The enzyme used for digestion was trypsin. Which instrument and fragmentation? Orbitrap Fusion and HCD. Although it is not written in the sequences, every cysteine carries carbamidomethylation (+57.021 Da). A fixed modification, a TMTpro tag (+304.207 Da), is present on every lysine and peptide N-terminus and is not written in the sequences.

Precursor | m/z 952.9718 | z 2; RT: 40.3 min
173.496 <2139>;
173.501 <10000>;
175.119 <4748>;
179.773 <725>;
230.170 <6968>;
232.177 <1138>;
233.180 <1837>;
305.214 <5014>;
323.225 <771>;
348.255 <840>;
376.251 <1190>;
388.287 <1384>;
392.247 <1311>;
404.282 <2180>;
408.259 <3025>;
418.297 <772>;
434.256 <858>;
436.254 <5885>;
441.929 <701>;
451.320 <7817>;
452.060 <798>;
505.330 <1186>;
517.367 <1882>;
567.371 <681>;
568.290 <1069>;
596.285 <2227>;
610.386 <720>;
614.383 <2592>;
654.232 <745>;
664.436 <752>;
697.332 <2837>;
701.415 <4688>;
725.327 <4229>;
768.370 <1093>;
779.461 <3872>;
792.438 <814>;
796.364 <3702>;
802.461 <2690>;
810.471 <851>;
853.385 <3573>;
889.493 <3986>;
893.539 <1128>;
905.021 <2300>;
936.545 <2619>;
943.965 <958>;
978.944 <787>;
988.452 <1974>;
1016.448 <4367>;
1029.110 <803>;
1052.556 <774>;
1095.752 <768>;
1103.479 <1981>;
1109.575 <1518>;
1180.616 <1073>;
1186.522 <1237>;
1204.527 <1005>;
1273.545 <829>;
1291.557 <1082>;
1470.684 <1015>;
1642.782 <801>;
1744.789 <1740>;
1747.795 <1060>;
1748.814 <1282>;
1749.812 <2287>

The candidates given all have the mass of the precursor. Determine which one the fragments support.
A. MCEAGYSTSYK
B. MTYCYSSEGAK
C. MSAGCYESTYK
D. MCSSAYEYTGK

A fits best. Number of matched b and y ions: 17 for A, 2 for B, 6 for C and 3 for D.

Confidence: 0.99
What each peak is: 305.214 cleaved tag | 408.259 a1 | 436.254 b1 | 451.320 y1 | 568.290 a2 | 596.285 b2 | 614.383 y2 | 697.332 a3 | 701.415 y3 | 725.327 b3 | 768.370 a4 | 796.364 b4 | 802.461 y4 | 853.385 b5 | 889.493 y5 | 943.965 parent-H2O 2+ | 988.452 a6 | 1016.448 b6 | 1052.556 y6 | 1103.479 b7 | 1109.575 y7 | 1180.616 y8 | 1186.522 b8-H2O | 1204.527 b8 | 1273.545 b9-H2O | 1291.557 b9